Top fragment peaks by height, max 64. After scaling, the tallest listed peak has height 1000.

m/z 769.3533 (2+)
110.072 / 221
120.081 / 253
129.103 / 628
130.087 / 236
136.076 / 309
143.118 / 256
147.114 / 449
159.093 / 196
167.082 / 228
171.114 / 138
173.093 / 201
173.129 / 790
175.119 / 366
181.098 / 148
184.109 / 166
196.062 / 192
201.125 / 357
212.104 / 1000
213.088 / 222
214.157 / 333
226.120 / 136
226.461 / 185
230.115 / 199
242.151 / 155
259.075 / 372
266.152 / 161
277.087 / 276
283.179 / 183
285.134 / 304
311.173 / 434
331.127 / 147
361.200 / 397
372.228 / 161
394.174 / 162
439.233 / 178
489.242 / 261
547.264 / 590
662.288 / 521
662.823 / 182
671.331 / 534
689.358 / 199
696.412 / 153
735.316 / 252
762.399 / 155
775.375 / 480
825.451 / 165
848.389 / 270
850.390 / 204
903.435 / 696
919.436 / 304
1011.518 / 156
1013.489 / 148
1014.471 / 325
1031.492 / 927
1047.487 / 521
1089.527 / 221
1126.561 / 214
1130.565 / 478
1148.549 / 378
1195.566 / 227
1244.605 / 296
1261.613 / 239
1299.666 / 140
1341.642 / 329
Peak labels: 175.119 [y1]; 489.242 [y4]; 735.316 [y6]; 848.389 [y7]; 919.436 [y8]; 1047.487 [y10]; 1148.549 [y11]; 1261.613 [y12]; 277.087 [b2]; 1244.605 [y12-NH3]; 213.088 [b2-CH4SO]; 259.075 [b2-H2O]
Best candidate: EM[Oxidation]LTGAALMDEANR
Confidence: very strong
Modified residues: oxidation on M2; Matched intensity: 19%; Residues the ladder does not order: E1-M2, G5-A6, M9-D10, E11-N13

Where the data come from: Proteolysis: trypsin. Spectra were acquired by HCD fragmentation.